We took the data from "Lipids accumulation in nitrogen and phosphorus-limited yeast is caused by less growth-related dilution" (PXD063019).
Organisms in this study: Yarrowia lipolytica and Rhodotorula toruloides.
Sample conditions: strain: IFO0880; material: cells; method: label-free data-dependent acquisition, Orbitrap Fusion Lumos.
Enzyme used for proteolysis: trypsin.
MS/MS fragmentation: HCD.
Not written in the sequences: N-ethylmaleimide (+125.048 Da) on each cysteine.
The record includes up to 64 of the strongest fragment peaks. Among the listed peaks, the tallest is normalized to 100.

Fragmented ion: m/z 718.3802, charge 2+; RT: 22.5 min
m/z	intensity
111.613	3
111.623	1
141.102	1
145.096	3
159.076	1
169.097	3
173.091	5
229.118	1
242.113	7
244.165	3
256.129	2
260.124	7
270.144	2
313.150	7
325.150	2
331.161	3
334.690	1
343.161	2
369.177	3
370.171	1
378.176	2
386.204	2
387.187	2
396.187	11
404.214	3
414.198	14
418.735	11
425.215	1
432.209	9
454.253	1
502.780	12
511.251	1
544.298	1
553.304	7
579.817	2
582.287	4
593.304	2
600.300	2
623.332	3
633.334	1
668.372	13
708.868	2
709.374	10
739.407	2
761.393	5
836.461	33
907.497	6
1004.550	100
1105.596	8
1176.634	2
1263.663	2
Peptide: TASATPAPAPAQQPK
Conf.: 99%
PTMs: none | Mass error: -0.6 ppm | Intensity explained: 87% | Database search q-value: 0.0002 | Observed mass: 1434.746 Da | Residues the ladder does not order: T1-A2, P10-Q13, P14-K15
Peak labels:
141.102,internal PA-CO
145.096,a2+
159.076,internal AS
169.097,internal PA
173.091,b2+
242.113,b3-H2O+
244.165,y2+
260.124,b3+
270.144,internal ATP
313.150,b4-H2O+
331.161,b4+
404.214,a5+
414.198,b5-H2O+
418.735,y8++
425.215,internal PAQQ
432.209,b5+
454.253,y9++
502.780,y10++
511.251,b6-H2O+
544.298,y11-H2O++
553.304,y11++
579.817,y12-H2O++
582.287,b7-H2O+
593.304,internal PAPAQQ
600.300,b7+
623.332,y13-H2O++
668.372,y6+
709.374,precursor-H2O++
739.407,y7+
836.461,y8+
907.497,y9+
1004.550,y10+
1105.596,y11+
1176.634,y12+
1263.663,y13+